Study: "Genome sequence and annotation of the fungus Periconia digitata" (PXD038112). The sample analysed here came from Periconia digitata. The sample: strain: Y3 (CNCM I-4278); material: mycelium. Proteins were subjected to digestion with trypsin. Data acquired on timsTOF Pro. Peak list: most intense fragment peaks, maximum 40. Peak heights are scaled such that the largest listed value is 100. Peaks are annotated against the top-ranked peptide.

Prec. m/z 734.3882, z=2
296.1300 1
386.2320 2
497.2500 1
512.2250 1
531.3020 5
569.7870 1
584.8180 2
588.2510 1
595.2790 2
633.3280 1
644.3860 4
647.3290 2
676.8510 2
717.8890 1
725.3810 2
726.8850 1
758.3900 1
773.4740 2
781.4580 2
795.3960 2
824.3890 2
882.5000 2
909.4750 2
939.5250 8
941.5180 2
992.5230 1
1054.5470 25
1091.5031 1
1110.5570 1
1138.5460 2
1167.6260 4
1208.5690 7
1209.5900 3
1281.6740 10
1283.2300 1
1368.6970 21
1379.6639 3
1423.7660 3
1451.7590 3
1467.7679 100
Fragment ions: y5 at 531.3020 | y6 +I at 644.3860 | y7 +H at 781.4580 | y8 +T at 882.5000 | y9 +G at 939.5250 | y10 +D at 1054.5470 | y11 +I at 1167.6260 | y12 +N at 1281.6740 | y13 +S at 1368.6970 | b8 at 824.3890 | b12 at 1208.5690 | b5-NH3 at 512.2250 | parent-H2O++ at 725.3810 | parent at 1467.7679
Match: VSNIDGTHIAEALK - almost certain, 99%
Molecular formula: C63H106N18O22
Theoretical neutral mass: 1466.7729 Da
Mass error: -7.5 ppm
Share of listed intensity explained: 81%
Bonds covered: 10 of 13
Protein's organism: Periconia digitata
Measured neutral mass: 1466.762 Da
Termini: one end was not made by the enzyme
Stretches of unproven order: A10-A12, L13-K14